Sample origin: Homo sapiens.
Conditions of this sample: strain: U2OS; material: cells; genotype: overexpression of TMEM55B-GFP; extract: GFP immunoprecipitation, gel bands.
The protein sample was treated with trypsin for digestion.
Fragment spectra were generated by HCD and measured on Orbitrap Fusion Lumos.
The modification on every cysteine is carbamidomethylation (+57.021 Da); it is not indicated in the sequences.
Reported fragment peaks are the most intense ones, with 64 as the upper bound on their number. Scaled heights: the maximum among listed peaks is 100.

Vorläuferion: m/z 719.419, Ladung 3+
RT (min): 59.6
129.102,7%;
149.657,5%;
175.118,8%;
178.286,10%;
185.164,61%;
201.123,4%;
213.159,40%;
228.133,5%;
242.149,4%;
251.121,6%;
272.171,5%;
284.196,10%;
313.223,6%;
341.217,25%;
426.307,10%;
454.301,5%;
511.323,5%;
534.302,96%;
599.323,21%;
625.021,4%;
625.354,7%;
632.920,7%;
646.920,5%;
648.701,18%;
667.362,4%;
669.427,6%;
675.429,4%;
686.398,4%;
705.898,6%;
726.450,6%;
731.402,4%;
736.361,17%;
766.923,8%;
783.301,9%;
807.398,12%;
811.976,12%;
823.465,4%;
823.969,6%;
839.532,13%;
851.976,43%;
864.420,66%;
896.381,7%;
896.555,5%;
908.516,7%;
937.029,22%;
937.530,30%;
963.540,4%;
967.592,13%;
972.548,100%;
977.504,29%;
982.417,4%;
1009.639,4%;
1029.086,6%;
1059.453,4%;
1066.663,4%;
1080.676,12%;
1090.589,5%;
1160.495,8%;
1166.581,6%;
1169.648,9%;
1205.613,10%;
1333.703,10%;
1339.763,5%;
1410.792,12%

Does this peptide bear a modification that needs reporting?
No, none to report.

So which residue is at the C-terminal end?
Arginine, written R.

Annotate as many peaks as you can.
175.118 y1
185.164 a2
213.159 b2
228.133 GIG internal
242.149 IAG internal
284.196 b3
313.223 a4
341.217 b4
426.307 a5
454.301 b5
511.323 b6
534.302 y4
625.021 y18 3+
625.354 y18 3+ isotope
646.920 b13 2+
648.701 y19 3+
667.362 y12 2+
675.429 b14 2+
686.398 y20 3+
731.402 y13 2+
736.361 y6
766.923 y14 2+
807.398 y7
811.976 b17 2+
823.465 y15 2+
823.969 y15 2+ isotope
851.976 y16 2+
864.420 y8
908.516 y17 2+
937.029 y18 2+
937.530 y18 2+ isotope
963.540 y19-H2O 2+
972.548 y19 2+
977.504 y9
1029.086 y20 2+
1066.663 b11
1090.589 y10
1205.613 y11
1333.703 y12

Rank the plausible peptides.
{"VIAGIGLAKKDILGASDPYVR": 0.99}